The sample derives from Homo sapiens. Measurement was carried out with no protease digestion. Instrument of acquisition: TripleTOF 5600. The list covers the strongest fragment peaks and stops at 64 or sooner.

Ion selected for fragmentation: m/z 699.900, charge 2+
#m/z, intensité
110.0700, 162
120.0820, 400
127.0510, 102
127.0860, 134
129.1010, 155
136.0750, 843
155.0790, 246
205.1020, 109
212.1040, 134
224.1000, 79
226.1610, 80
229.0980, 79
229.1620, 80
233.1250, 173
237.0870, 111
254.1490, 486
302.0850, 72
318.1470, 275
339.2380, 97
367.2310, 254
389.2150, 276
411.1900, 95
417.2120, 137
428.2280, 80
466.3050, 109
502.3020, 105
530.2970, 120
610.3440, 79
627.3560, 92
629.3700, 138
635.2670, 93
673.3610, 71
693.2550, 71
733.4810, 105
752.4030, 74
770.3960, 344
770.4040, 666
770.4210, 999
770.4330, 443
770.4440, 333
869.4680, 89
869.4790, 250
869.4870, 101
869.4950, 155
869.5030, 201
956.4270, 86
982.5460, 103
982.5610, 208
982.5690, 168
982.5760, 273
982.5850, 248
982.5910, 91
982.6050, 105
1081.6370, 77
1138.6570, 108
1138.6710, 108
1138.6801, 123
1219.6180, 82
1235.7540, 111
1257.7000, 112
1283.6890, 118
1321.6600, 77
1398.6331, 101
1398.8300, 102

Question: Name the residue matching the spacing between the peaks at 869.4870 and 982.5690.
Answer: Observed difference: 113.0820. Matching residue: leucine or isoleucine (L/I). Residue mass: 113.0841.

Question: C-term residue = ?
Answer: That is proline (P).

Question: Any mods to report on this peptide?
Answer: No modification to report.

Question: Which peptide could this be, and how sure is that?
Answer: YPGVLVPSSRGGLP
Chance of being right: 99%

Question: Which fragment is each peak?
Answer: 136.0750 (imm Y), 233.1250 (a2), 254.1490 (int(PGV)), 318.1470 (b3), 367.2310 (int(PGVL)), 389.2150 (a4), 417.2120 (b4), 428.2280 (int(PSSR)), 466.3050 (int(PGVLV)), 502.3020 (a5), 530.2970 (b5), 629.3700 (b6), 673.3610 (y7), 752.4030 (y8-H2O), 770.4210 (y8), 869.4870 (y9), 982.5690 (y10), 1081.6370 (y11), 1138.6570 (y12), 1283.6890 (b13)

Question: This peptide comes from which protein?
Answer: Arylsulfatase A (ARSA, P15289), residues 88 to 101.